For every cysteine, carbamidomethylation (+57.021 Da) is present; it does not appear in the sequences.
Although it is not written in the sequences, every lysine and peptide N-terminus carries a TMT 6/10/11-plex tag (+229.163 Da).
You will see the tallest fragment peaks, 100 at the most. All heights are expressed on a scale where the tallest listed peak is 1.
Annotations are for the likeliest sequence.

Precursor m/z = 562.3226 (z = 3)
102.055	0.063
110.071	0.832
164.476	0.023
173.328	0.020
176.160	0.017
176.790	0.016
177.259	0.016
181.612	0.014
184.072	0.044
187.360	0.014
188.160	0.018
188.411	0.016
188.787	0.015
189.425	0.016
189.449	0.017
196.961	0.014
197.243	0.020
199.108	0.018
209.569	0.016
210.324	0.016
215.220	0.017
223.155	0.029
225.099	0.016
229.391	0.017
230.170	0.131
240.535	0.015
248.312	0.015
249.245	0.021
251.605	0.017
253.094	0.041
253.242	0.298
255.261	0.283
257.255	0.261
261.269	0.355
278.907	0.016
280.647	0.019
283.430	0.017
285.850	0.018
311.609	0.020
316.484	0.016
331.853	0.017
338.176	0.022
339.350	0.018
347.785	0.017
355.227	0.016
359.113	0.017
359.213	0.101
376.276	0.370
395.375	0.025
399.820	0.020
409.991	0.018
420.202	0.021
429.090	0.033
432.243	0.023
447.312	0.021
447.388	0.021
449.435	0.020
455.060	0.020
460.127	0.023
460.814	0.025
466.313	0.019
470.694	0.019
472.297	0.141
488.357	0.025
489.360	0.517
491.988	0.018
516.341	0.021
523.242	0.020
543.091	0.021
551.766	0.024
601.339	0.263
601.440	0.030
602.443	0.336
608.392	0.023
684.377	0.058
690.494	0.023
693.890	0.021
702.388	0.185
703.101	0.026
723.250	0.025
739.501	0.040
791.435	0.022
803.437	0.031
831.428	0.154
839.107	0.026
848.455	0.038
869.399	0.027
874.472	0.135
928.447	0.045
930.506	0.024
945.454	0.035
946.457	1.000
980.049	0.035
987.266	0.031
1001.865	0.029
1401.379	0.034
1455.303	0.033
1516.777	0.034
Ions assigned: 102.06: E immonium | 110.07: H immonium | 225.10: internal DH-CO | 230.17: cleaved tag | 253.09: internal DH | 359.21: b_1 | 376.28: y_1 | 472.30: b_2 | 489.36: y_2 | 601.34: b_3 | 602.44: y_3 | 684.38: b_4-H2O | 702.39: b_4 | 739.50: y_4 | 803.44: a_5 | 831.43: b_5 | 928.45: b_6-H2O | 946.46: b_6
Match: EIETEDHLLK (prob. 0.99)
Chemical formula: C69[13C]8H127N15[15N]2O24
Intensity explained: 59%
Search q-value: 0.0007
Protein match: Coiled-coil domain-containing protein 39 (MGAL_10B087466, A0A8B6DXB5)
Taxon: Mytilus galloprovincialis
Measured neutral mass: 1683.946 Da

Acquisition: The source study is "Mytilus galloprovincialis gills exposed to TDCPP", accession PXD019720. Species sampled: Mytilus galloprovincialis. Sample conditions: run type: fraction series; material: gills; mixed conditions: control, solvent control (acetone) and TDCPP 10 µg/L at 7 and 28 days; extract: high pH reversed-phase peptide fraction; fraction: fraction 1. enzyme=trypsin. What were the spectra measured on? LTQ Orbitrap Elite.